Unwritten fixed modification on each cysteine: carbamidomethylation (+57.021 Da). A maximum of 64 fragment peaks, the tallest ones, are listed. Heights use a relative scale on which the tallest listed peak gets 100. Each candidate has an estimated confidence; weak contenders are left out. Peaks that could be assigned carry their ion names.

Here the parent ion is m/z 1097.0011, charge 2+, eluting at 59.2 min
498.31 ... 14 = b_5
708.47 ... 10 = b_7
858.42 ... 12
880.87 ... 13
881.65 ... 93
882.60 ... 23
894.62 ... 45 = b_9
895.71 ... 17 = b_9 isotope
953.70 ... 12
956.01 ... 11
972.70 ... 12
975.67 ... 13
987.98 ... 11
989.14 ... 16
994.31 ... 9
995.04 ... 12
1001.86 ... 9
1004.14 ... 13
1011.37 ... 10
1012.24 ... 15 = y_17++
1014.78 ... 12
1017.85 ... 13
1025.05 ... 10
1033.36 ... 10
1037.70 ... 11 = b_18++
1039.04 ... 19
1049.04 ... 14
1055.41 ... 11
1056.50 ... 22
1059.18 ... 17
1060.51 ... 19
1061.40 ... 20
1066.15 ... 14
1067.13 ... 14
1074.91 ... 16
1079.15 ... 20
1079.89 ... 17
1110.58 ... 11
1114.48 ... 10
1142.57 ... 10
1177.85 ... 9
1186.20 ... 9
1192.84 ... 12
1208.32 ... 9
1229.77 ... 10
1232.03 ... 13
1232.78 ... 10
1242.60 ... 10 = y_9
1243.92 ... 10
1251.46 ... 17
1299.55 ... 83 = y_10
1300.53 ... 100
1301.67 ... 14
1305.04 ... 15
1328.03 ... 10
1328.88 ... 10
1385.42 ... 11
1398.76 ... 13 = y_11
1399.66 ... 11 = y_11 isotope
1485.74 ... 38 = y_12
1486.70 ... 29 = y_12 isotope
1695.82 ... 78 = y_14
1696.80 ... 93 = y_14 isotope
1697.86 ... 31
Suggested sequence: GIQAQPISVGYCEQEFEHT (confidence 90%)
Modified residues: only the fixed ones | Formula: C95H141N25O33S | Calculated mass: 2191.9844 Da | Precursor error: +1.5 ppm | Matched intensity: 36% | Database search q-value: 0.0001 | Protein's organism: Rattus norvegicus | Observed mass: 2191.988 Da | Order not shown by the fragments: G1-I2, Q3-Q5, P6-I7, Y11-H18

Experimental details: The sample was prepared from Rattus norvegicus. The digest was prepared with trypsin. MS used: Orbitrap Fusion Lumos. Expect fragment mass errors of up to 0.5 m/z.